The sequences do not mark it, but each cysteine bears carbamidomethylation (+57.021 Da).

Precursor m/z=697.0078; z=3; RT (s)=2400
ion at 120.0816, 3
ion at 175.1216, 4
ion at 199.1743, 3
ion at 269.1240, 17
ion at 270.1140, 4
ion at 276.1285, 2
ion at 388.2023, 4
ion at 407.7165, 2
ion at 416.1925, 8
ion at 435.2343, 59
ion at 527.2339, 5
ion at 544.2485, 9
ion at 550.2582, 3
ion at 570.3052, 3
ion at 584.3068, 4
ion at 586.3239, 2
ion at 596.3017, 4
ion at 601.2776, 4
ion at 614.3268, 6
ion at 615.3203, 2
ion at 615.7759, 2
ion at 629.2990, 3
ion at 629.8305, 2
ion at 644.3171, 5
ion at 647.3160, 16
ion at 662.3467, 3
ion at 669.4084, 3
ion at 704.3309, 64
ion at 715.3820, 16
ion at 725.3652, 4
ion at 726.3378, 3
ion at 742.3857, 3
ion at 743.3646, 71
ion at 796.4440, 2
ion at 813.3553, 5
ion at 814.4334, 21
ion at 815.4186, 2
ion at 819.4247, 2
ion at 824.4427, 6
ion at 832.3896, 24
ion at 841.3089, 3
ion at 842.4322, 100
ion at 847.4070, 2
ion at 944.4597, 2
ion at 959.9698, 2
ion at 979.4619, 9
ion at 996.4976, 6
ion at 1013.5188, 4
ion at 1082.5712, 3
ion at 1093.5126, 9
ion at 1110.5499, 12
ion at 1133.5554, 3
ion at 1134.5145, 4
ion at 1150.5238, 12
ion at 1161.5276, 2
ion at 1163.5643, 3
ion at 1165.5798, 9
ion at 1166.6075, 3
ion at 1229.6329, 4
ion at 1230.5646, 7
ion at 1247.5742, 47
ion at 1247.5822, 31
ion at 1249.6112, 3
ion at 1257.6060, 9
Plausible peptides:
- ERGLGTEVPGNFQGPDPYR [99%]
Calculated monoisotopic mass: 2088.0025 Da; Cleavages seen: 12 of 18; Precursor neutral mass: 2088.002 Da; Order not shown by the fragments: E1-T6, P17-Y18
Fragment ions: y(1) 175.1216, y(3) 435.2343, y(4) 550.2582, y(5) 647.3160, y(6) 704.3309, y(7) 832.3896, y(8) 979.4619, y(9) 1093.5126, y(10) 1150.5238, y(11) 1247.5822, b(6) 614.3268, b(7) 743.3646, b(8) 842.4322, b(10) 996.4976, b(11) 1110.5499, b(12) 1257.6060, y(5)-H2O 629.2990, y(11)-NH3 1230.5646, y(11)-NH3++ 615.7759, b(2)-NH3 269.1240, b(7)-H2O 725.3652, b(7)-NH3 726.3378, a(8) 814.4334, internal PGNF 416.1925, internal PGNFQ 544.2485, Imm-F 120.0816

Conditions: The digestion used trypsin.